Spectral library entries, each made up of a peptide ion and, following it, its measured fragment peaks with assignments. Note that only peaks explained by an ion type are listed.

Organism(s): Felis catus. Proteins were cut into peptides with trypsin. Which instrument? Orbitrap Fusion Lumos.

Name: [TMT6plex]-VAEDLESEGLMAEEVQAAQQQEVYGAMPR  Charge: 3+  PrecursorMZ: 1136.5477
102.054 : 129 = Imm-E / 104.053 : 106 = Imm-M / 136.075 : 76 = Imm-Y /
175.118 : 237 = y1 / 201.086 : 108 = AE internal / 228.133 : 112 = VQ internal /
230.170 : 122 = tag ion / 255.144 : 270 = y2-NH3 / 257.124 : 100 = QQ internal /
259.092 : 158 = EE internal / 272.171 : 889 = y2 / 292.128 : 89 = YGA internal /
330.130 : 116 = AEE internal / 400.274 : 98 = b2 / 403.211 : 386 = y3 /
474.246 : 175 = y4 / 531.270 : 442 = y5 / 644.344 : 686 = b4 /
694.332 : 503 = y6 / 757.428 : 394 = b5 / 886.468 : 728 = b6 /
922.446 : 328 = y8 / 955.491 : 184 = b7-H2O / 973.496 : 141 = b7 /
1050.499 : 256 = y9 / 1102.540 : 219 = b8 / 1159.563 : 999 = b9 /
1178.563 : 309 = y10 / 1272.648 : 555 = b10 / 1306.615 : 271 = y11 /
1377.653 : 326 = y12 / 1448.689 : 135 = y13 / 1474.730 : 136 = b12
Confidence in the match: 0.99

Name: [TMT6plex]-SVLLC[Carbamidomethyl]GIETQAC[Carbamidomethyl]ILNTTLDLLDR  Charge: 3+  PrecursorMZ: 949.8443
133.043 : 100 = Imm-C(cam) / 175.119 : 315 = y1 / 230.169 : 146 = tag ion /
301.150 : 143 = TQA internal / 416.270 : 180 = b2 / 516.315 : 281 = y4 /
529.355 : 421 = b3 / 631.341 : 157 = y5 / 642.439 : 590 = b4 /
802.469 : 466 = b5 / 845.470 : 199 = y7 / 859.491 : 999 = b6 /
946.525 : 252 = y8 / 972.575 : 464 = b7 / 1060.558 : 337 = y9 /
1101.621 : 408 = b8 / 1173.647 : 418 = y10 / 1202.666 : 179 = b9 /
1446.760 : 276 = y12
Confidence in the match: 0.99

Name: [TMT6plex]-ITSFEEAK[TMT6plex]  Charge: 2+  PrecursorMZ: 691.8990
230.170 : 999 = tag ion / 315.259 : 242 = a1 / 343.254 : 262 = b1 /
376.276 : 362 = y1 / 444.300 : 121 = b2 / 447.313 : 207 = y2 /
531.334 : 156 = b3 / 576.356 : 165 = y3 / 682.893 : 134 = precursor-H2O^2 /
705.397 : 144 = y4 / 807.444 : 212 = b5 / 852.467 : 69 = y5 /
936.489 : 190 = b6 / 939.501 : 118 = y6 / 1007.523 : 114 = b7 /
1040.545 : 462 = y7
Confidence in the match: 0.99

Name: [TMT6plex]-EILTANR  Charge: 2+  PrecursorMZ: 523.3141
112.087 : 128 = Imm-R-NH3 / 158.092 : 242 = y1-NH3 / 175.118 : 999 = y1 /
230.170 : 996 = tag ion / 272.135 : 296 = y2-NH3 / 331.217 : 325 = a1 /
359.212 : 574 = b1 / 444.301 : 178 = a2 / 461.246 : 151 = y4 /
472.296 : 562 = b2 / 514.307 : 504 = precursor-H2O^2 / 514.800 : 659 = precursor-NH3^2 /
574.329 : 313 = y5 / 585.380 : 697 = b3 / 668.417 : 276 = b4-H2O /
686.427 : 735 = b4 / 687.413 : 634 = y6 / 739.453 : 212 = b5-H2O /
757.464 : 507 = b5 / 843.510 : 109 = a6 / 871.503 : 523 = b6
Confidence in the match: 0.98

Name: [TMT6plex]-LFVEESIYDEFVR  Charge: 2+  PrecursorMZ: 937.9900
120.081 : 149 = Imm-F / 136.075 : 119 = Imm-Y / 175.119 : 383 = y1 /
219.149 : 77 = FV-CO internal / 230.170 : 999 = tag ion / 245.077 : 71 = DE internal /
247.144 : 98 = FV internal / 257.161 : 122 = y2-NH3 / 279.098 : 71 = YD internal /
315.259 : 433 = a1 / 343.254 : 722 = b1 / 408.140 : 79 = YDE internal /
421.256 : 158 = y3 / 462.327 : 120 = a2 / 490.322 : 536 = b2 /
550.298 : 788 = y4 / 561.397 : 64 = a3 / 589.390 : 254 = b3 /
665.325 : 67 = y5 / 718.434 : 230 = b4 / 828.389 : 106 = y6 /
847.474 : 247 = b5 / 906.510 : 48 = a6 / 916.495 : 111 = b6-H2O /
917.495 : 116 = b6-H2O iso1 / 929.483 : 181 = precursor-NH3^2 / 934.507 : 244 = b6 /
935.509 : 250 = b6 iso1 / 1028.502 : 169 = y8 / 1047.592 : 90 = b7 /
1157.542 : 181 = y9 / 1158.547 : 202 = y9 iso1 / 1210.654 : 58 = b8 /
1286.584 : 185 = y10 / 1287.588 : 241 = y10 iso1 / 1325.679 : 118 = b9 /
1385.654 : 95 = y11 / 1454.726 : 45 = b10 / 1532.723 : 92 = y12
Confidence in the match: 0.99